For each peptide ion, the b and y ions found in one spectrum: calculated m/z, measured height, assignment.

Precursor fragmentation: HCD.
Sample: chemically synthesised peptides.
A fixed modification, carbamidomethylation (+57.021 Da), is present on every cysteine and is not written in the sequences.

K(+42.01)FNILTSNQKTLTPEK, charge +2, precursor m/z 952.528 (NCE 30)
(147.113,13) (y1)
(276.155,4) (y2)
(318.181,54) (b2)
(373.208,100) (y3)
(432.224,84) (b3)
(474.256,30) (y4)
(545.308,57) (b4)
(573.312,3) (y10++)
(587.340,3) (y5)
(658.392,13) (b5)
(680.378,8) (y12++)
(688.388,13) (y6)
(736.920,4) (y13++)
(759.440,7) (b6)
(793.941,23) (y14++)
(816.483,7) (y7)
(867.475,10) (y15++)
(944.541,10) (y8)
(1058.584,11) (y9)
(1088.573,4) (b9)
(1145.616,31) (y10)
(1246.664,82) (y11)
(1359.748,68) (y12)
(1430.800,7) (b12)
(1472.832,15) (y13)
(1531.848,17) (b13)
(1586.875,16) (y14)

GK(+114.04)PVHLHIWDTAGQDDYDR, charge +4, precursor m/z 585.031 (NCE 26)
(175.119,10) (y1)
(284.622,1) (y4++)
(290.146,12) (y2)
(300.167,15) (b2)
(342.135,3) (y5++)
(406.164,6) (y6++)
(433.232,5) (b10+++)
(434.675,5) (y7++)
(442.248,4) (b7++)
(453.209,30) (y3)
(466.914,16) (b11+++)
(470.194,2) (y8++)
(490.593,4) (b12+++)
(498.791,5) (b8++)
(509.600,8) (b13+++)
(552.286,3) (b14+++)
(568.236,38) (y4)
(578.231,2) (y10++)
(590.629,2) (b15+++)
(591.830,9) (b9++)
(633.347,2) (b5)
(649.344,26) (b10++)
(679.985,2) (y17+++)
(683.263,100) (y5)
(699.867,61) (b11++)
(735.386,56) (b12++)
(763.897,40) (b13++)
(811.322,12) (y6)
(827.926,8) (b14++)
(868.343,27) (y7)
(883.490,4) (b7)
(885.440,2) (b15++)
(939.380,2) (y8)
(942.953,2) (b16++)
(996.574,5) (b8)

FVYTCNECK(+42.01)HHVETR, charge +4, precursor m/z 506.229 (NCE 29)
(175.119,7) (y1)
(247.144,28) (b2)
(276.167,32) (y2)
(321.172,6) (y5++)
(389.701,10) (y6++)
(405.209,15) (y3)
(410.207,4) (b3)
(451.211,1) (y10+++)
(474.754,10) (y7++)
(504.278,23) (y4)
(504.554,24) (y11+++)
(511.255,2) (b4)
(538.237,30) (y12+++)
(554.769,33) (y8++)
(592.591,28) (y13+++)
(619.291,18) (y9++)
(641.337,35) (y5)
(676.312,58) (y10++)
(756.328,100) (y11++)
(778.395,17) (y6)
(785.329,1) (b6)
(806.851,68) (y12++)
(888.383,5) (y13++)
(948.501,5) (y7)
(1108.532,5) (y8)
(1237.574,1) (y9)

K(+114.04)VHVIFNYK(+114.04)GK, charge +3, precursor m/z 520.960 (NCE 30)
(147.113,18) (y1)
(204.134,36) (y2)
(240.140,10) (b3++)
(289.674,15) (b4++)
(305.171,12) (y4++)
(342.214,6) (b2)
(346.216,18) (b5++)
(362.193,7) (y5++)
(419.750,13) (b6++)
(435.727,16) (y6++)
(446.272,93) (y3)
(476.772,10) (b7++)
(479.272,50) (b3)
(492.269,6) (y7++)
(558.303,4) (b8++)
(578.341,70) (b4)
(609.336,80) (y4)
(610.333,55) (y9++)
(659.867,4) (y10++)
(691.425,54) (b5)
(723.378,100) (y5)
(838.493,19) (b6)
(870.447,86) (y6)
(952.536,18) (b7)
(983.531,27) (y7)
(1082.599,6) (y8)
(1115.600,5) (b8)

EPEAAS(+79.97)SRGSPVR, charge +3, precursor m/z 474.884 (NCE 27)
(175.119,33) (y1)
(227.103,68) (b2)
(371.240,8) (y3)
(379.717,73) (y7++)
(463.216,94) (y8++)
(498.735,30) (y9++)
(515.294,11) (y5)
(534.253,100) (y10++)
(598.775,52) (y11++)

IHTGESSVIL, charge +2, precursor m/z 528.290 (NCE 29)
(132.102,25) (y1)
(245.186,39) (y2)
(251.150,6) (b2)
(356.667,2) (b7++)
(406.201,3) (b8++)
(538.262,8) (b5)
(625.294,2) (b6)
(712.326,30) (b7)
(811.394,100) (b8)
(924.479,35) (b9)

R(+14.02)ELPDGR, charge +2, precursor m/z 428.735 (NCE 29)
(175.119,5) (y1)
(232.140,100) (y2)
(300.167,3) (b2)
(413.251,7) (b3)
(444.220,4) (y4)
(557.304,5) (y5)
(625.330,83) (b5)
(682.352,5) (b6)
(686.347,6) (y6)

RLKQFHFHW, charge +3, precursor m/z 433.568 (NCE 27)
(205.097,40) (y1)
(263.677,3) (b4++)
(270.192,7) (b2)
(313.645,9) (y4++)
(337.211,5) (b5++)
(342.156,15) (y2)
(387.180,5) (y5++)
(398.287,14) (b3)
(405.740,24) (b6++)
(479.275,16) (b7++)
(489.224,11) (y3)
(526.346,6) (b4)
(547.804,100) (b8++)
(626.283,13) (y4)
(673.414,4) (b5)
(773.352,8) (y5)
(810.473,6) (b6)
(957.542,12) (b7)

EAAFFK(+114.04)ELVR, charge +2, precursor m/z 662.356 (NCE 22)
(175.119,43) (y1)
(201.087,18) (b2)
(272.124,37) (b3)
(274.187,33) (y2)
(387.271,14) (y3)
(419.193,21) (b4)
(453.264,18) (y6++)
(516.314,33) (y4)
(526.798,58) (y7++)
(562.317,96) (y8++)
(566.261,13) (b5)
(597.835,11) (y9++)
(758.452,73) (y5)
(808.399,12) (b6)
(905.520,100) (y6)
(937.441,11) (b7)
(1050.526,18) (b8)
(1052.589,60) (y7)
(1123.626,21) (y8)
(1149.594,22) (b9)

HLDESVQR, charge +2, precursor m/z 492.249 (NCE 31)
(175.119,25) (y1)
(251.150,54) (b2)
(303.178,4) (y2)
(366.177,6) (b3)
(489.278,11) (y4)
(495.220,3) (b4)
(618.321,23) (y5)
(733.348,100) (y6)
(846.432,63) (y7)